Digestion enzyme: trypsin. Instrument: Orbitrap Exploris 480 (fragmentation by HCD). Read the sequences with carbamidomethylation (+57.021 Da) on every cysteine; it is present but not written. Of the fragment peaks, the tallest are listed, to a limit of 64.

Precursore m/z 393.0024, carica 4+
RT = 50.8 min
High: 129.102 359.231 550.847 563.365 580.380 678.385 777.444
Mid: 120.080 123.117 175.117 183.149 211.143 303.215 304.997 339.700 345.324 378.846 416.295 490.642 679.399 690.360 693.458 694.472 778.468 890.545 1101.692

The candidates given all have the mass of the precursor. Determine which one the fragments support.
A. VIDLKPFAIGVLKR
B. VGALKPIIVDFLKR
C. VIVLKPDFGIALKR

Best fit: B

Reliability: 0.99
Ion assignments:
ion	m/z
a2	129.102
y5	678.385
y9++	550.847
y4	563.365
y7	890.545
y13+++	490.642
imm(F)	120.080
y1	175.117
internal PI-CO	183.149
internal PI	211.143
y3	416.295
y5++	339.700
y2	303.215